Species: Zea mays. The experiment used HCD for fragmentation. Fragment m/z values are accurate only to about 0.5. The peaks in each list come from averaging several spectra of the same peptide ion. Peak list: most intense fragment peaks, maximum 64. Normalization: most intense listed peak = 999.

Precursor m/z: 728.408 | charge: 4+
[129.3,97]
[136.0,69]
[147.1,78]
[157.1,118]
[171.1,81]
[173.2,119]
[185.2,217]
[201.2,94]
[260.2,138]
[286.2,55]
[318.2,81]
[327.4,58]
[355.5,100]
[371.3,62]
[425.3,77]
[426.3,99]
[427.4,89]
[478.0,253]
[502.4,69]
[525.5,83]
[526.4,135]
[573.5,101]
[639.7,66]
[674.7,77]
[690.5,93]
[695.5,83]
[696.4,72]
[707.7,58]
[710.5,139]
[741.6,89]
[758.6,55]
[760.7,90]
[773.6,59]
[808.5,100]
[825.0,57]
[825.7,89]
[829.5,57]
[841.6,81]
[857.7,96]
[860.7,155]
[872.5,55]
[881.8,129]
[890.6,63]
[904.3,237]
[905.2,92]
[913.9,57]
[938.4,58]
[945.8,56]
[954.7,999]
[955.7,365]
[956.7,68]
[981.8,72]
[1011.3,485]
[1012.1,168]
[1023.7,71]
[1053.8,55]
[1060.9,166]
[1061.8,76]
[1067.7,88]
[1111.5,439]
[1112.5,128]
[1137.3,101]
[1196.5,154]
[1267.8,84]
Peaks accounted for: y1 at 147.1, y2 at 260.2, y5 at 573.5, y6 at 710.5, y7 at 857.7, y8++ at 478.0, y9 at 1067.7, y15++ at 860.7, y16++ at 904.3, y18++ at 1011.3, y19++ at 1060.9, y19+++ at 707.7, y20++ at 1111.5, b2 at 185.2, b3 at 286.2, b7 at 690.5, b9 at 890.6, y3-H2O at 371.3, y17-H2O++ at 945.8, b9-H2O at 872.5, a2 at 157.1, y8 or y17++ at 954.7, y22++ or b23-H2O++ at 1196.5
Proposed peptide: LATSM(ox)GITVITSSQRPALIPFHALELK
Estimated confidence: 99%
Mods: oxidation on M5
Residues the ladder does not order: L1-A2, S4-I7, I10-T11, S13-L18, A23-E25